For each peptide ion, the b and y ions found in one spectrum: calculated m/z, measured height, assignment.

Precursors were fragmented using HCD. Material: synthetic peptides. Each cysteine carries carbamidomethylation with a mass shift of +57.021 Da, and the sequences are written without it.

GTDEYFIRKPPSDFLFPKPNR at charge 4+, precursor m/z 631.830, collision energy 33
159.076	173	b2
175.119	68	y1
193.611	18	y3^2
257.658	16	y4^2
274.103	59	b3
289.162	8	y2
306.185	243	y5^2
379.719	165	y6^2
386.215	435	y3
403.146	49	b4
436.261	11	y7^2
439.903	13	y11^3
472.254	114	y12^3
509.795	55	y8^2
514.310	96	y4
566.209	19	b5
566.986	30	y14^3
567.309	41	y9^2
604.309	27	b10^2
604.681	62	y15^3
610.825	27	y10^2
611.362	999	y5
653.704	145	y16^3
659.351	139	y11^2
707.878	202	y12^2
708.058	222	y17^3
713.278	10	b6
751.072	167	y18^3
753.865	27	b13^2
758.431	250	y6
771.925	18	y13^2
784.067	66	b20^3
789.415	468	y19^3
827.399	42	b14^2
871.515	61	y7
883.941	43	b15^2
906.518	15	y15^2
957.475	13	b16^2
980.052	17	y16^2
982.463	19	b8
1018.583	41	y8
1061.583	9	y17^2
1110.558	40	b9
1133.610	9	y9
1220.642	11	y10
1317.695	16	y11

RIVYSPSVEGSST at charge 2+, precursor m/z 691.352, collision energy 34
120.066	293	y1
207.098	575	y2
270.192	85	b2
294.130	39	y3
351.151	33	y4
358.708	36	b6^2
369.261	274	b3
402.224	92	b7^2
451.758	39	b8^2
480.194	103	y5
516.280	88	b9^2
532.324	452	b4
544.790	64	b10^2
619.356	804	b5
763.347	110	y8
803.441	954	b7
850.379	22	y9
902.509	999	b8
1031.552	832	b9
1088.573	464	b10
1175.605	375	b11
1262.638	34	b12

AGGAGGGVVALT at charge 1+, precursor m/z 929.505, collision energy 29
186.087	21	b3
233.150	51	y2
257.124	45	b4
304.187	9	y3
314.146	50	b5
403.255	32	y4
428.189	216	b7
527.257	999	b8
626.326	724	b9
673.388	24	y8
697.363	691	b10
801.446	14	y10
810.447	283	b11

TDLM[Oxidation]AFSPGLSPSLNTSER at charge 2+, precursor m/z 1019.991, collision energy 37
175.119	165	y1
217.082	138	b2
304.162	34	y2
330.166	284	b3
391.194	61	y3
477.201	185	b4
492.241	117	y4
548.238	105	b5
606.284	88	y5
695.307	27	b6
719.368	62	y6
806.400	23	y7
903.453	366	y8
990.485	281	y9
1103.569	69	y10
1160.591	94	y11
1257.643	999	y12
1344.675	432	y13
1491.744	170	y14
1562.781	113	y15

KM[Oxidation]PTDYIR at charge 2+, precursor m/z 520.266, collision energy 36
175.119	120	y1
276.138	72	b2
288.203	17	y2
382.701	60	y6^2
451.266	211	y3
456.218	11	y7^2
566.293	49	y4
589.265	3	b5
667.341	76	y5
752.328	3	b6
764.394	999	y6
911.429	44	y7